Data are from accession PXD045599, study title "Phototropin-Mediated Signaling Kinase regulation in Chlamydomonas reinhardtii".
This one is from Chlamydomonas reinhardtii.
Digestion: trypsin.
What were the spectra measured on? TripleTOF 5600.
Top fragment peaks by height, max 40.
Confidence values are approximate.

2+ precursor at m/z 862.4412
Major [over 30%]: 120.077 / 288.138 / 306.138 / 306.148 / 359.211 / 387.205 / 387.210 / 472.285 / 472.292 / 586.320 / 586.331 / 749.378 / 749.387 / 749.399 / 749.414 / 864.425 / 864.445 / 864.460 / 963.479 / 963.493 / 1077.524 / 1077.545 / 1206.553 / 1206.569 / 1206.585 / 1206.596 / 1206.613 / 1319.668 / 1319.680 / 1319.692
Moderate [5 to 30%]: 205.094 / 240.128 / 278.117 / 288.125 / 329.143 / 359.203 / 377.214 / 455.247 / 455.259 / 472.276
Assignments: [(472.285, "y_4"), (586.331, "y_5"), (749.399, "y_6"), (864.425, "y_7"), (963.493, "y_8"), (1077.524, "y_9"), (1206.569, "y_10"), (1319.668, "y_11"), (205.094, "b_2"), (306.148, "b_3"), (455.259, "y_4-NH3"), (288.138, "b_3-H2O"), (387.205, "b_4-H2O")]
Peptide call: FGTVLENVDYNPVTR (0.99)
Monoisotopic mass: 1722.8577 Da | Error: +5.9 ppm | Species: Chlamydomonas reinhardtii | Order not shown by the fragments: F1-G2, P12-R15